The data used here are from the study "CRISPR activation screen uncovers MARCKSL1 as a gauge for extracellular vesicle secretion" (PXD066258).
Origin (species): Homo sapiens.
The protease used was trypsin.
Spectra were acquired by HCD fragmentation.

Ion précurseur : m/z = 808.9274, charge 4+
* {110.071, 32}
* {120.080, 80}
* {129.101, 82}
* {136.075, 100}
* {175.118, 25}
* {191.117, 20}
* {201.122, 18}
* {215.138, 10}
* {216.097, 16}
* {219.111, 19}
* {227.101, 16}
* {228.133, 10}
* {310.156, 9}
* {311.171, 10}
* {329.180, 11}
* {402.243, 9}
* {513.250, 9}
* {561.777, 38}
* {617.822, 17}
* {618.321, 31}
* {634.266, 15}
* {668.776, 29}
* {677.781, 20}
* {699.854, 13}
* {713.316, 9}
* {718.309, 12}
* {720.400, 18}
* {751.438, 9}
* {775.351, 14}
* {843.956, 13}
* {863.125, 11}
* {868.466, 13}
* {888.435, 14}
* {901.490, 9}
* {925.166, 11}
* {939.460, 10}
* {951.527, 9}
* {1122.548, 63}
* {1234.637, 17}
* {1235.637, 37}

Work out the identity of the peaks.
m/z 175.12: y1
m/z 402.24: y3
m/z 775.35: y6
m/z 888.44: y7
m/z 513.25: y8^2
m/z 1122.55: y9
m/z 561.78: y9^2
m/z 1235.64: y10
m/z 618.32: y10^2
m/z 843.96: y14^2
m/z 951.53: y16^2
m/z 868.47: y22^3
m/z 901.49: y23^3
m/z 925.17: y24^3
m/z 201.12: b2
m/z 329.18: b3
m/z 311.17: b3-H2O
m/z 216.10: internal-SQ
m/z 228.13: internal-VQ
m/z 110.07: imm(H)
m/z 120.08: imm(F)

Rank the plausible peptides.
LSQMAVQGLQQFKSPLLQLPHIEEDNLR (prob. 99%)

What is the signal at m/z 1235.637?
The ion y10 gives the peak at m/z 1235.637; it corresponds to the last 10 residues (LPHIEEDNLR), charge 1+.

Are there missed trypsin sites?
Cleavage was missed after K13, for a total of 1.